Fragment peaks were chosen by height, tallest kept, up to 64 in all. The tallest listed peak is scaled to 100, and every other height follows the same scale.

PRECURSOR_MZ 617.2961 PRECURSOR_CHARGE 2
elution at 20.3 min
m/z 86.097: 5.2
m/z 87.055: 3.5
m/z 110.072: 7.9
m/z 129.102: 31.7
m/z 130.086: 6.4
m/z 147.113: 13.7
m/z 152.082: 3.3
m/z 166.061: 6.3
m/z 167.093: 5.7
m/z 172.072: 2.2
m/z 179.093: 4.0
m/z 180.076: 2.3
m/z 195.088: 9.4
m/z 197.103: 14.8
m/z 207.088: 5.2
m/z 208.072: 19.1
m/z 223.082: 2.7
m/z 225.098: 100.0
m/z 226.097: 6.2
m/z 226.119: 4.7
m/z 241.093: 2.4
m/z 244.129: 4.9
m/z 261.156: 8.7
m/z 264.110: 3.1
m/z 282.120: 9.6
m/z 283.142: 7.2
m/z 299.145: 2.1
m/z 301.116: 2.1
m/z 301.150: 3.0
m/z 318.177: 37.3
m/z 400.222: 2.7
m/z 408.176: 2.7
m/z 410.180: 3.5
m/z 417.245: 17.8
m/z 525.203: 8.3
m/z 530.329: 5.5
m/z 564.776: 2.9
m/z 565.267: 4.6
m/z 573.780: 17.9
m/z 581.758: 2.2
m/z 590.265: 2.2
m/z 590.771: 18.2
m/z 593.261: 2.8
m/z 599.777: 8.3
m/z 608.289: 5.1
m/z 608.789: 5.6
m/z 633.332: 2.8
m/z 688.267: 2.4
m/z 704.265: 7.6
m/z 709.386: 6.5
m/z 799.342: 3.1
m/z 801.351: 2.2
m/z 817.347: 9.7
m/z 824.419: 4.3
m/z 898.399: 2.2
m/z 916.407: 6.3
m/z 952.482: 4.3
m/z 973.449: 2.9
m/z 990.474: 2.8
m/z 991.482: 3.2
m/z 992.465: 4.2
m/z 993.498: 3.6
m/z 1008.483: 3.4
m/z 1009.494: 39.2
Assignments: no assignments
Interpretation: none found
Precursor neutral mass: 1232.578 Da

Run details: Taxon: Bos taurus. Recorded for this sample: strain: German Holstein; material: kidney cortex and medulla; medium: total mixed ration, 15% crude protein. The proteins were cleaved with trypsin. MS/MS acquired on Q Exactive HF.